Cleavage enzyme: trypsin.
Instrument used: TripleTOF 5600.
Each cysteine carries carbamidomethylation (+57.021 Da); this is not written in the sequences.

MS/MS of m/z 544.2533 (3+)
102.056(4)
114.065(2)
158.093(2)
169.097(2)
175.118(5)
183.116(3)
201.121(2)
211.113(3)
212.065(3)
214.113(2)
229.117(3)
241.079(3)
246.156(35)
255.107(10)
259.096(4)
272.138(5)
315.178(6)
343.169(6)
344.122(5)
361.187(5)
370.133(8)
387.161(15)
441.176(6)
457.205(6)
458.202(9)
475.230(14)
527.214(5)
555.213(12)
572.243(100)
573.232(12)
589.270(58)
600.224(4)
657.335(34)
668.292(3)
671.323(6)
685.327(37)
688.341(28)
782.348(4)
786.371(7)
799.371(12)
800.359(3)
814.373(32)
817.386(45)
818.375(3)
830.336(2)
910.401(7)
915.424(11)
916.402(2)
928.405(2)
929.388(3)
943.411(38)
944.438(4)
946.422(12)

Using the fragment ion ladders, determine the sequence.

Given a precursor m/z of 544.2533 and a charge of 3+, the neutral mass equals 1629.738 Da.

Here is the y series, read from the C-terminus and starting from water plus a proton (19.018):
y1 175.118: +156.100 = R
y2 246.156: +71.038 = A
y3 361.187: +115.031 = D
y4 475.230: +114.043 = N
y5 589.270: +114.040 = N
y6 688.341: +99.071 = V
y7 817.386: +129.045 = E
y8 946.422: +129.036 = E
Interval from the last y ion to the full peptide (MH+): 684.32 = an unread stretch

In the b series, reading runs from the N-terminus and begins at a proton (1.007):
b2 272.138: +271.131 = a gap, perhaps D + R
b3 387.161: +115.023 = D
b4 458.202: +71.041 = A
b5 572.243: +114.041 = N
b6 685.327: +113.084 = L/I
b7 814.373: +129.046 = E
b8 943.411: +129.038 = E

These singly charged ions give only part of the sequence: <271.131>DANLEEVNNDAR. I and L are not distinguished.

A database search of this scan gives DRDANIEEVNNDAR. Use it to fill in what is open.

271.131 = DR (calculated 271.128)
Peptide mass: 1629.734 Da (calculated).

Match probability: 0.99
Annotated peaks: 102.056 imm(E) | 158.093 y1-NH3 | 175.118 y1 | 246.156 y2 | 255.107 b2-NH3 | 259.096 EE internal | 272.138 b2 | 343.169 b6^2+ | 344.122 NND internal | 361.187 y3 | 370.133 b3-NH3 | 387.161 b3 | 441.176 b4-NH3 | 457.205 EVNN internal | 458.202 b4 | 475.230 y4 | 555.213 b5-NH3 | 572.243 b5 | 589.270 y5 | 657.335 a6 | 668.292 b6-NH3 | 671.323 y6-NH3 | 685.327 b6 | 688.341 y6 | 799.371 y7-H2O | 800.359 y7-NH3 | 814.373 b7 | 817.386 y7 | 915.424 a8 | 928.405 y8-H2O | 929.388 y8-NH3 | 943.411 b8 | 946.422 y8